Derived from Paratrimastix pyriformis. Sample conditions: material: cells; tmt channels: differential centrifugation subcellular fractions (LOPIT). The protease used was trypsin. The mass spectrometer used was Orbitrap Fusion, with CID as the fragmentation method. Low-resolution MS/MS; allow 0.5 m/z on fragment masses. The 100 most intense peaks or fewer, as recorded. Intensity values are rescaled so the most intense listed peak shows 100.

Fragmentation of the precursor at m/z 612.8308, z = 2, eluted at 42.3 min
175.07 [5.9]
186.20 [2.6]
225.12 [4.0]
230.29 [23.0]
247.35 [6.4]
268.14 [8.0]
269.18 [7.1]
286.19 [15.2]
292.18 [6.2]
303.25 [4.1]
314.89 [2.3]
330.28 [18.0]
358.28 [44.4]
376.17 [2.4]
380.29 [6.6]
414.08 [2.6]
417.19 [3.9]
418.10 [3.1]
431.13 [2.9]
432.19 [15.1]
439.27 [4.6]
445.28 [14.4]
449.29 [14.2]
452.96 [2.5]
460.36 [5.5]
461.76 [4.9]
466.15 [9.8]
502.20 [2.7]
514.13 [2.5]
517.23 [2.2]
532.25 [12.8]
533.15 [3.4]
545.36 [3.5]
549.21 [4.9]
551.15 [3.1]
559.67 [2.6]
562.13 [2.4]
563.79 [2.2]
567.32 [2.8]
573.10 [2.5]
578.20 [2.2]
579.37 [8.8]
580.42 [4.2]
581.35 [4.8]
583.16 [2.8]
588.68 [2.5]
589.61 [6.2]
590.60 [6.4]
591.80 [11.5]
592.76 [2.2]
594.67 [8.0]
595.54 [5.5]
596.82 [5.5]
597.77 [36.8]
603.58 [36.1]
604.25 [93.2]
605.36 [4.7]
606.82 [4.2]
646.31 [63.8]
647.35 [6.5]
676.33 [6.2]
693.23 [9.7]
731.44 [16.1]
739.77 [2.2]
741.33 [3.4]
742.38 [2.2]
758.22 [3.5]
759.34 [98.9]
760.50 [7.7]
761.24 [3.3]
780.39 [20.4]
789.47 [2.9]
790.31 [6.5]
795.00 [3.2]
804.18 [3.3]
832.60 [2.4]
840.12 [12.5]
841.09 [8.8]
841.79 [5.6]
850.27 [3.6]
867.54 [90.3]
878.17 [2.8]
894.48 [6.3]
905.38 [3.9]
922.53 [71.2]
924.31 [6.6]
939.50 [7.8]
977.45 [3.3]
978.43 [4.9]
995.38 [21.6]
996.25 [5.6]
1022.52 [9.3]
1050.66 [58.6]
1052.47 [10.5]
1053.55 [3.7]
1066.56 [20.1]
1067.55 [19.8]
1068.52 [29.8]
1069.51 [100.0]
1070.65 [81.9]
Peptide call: [TMT6plex]-QSSNLYQR
Confidence: high
PTMs: a TMT 6/10/11-plex tag on the N-terminus
Formula: C49[13C]4H86N15[15N]O17
Theoretical neutral mass: 1223.6461 Da
Precursor error: +0.7 ppm
Share of listed intensity explained: 52%
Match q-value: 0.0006
Protein's organism: Paratrimastix pyriformis
Observed mass: 1223.647 Da
Order not shown by the fragments: none
Peak labels: 175.07 y1, 286.19 y2-NH3, 303.25 y2, 330.28 a1, 358.28 b1, 417.19 a2, 445.28 b2, 449.29 y3-NH3, 466.15 y3, 532.25 b3, 533.15 b3 13C, 579.37 y4, 580.42 y4 13C, 604.25 precursor-H2O(2+), 646.31 b4, 647.35 b4 13C, 676.33 y5-NH3, 731.44 a5, 741.33 b5-H2O, 759.34 b5, 760.50 b5 13C, 780.39 y6, 867.54 y7, 894.48 a6, 905.38 b6-NH3, 922.53 b6, 1022.52 a7, 1050.66 b7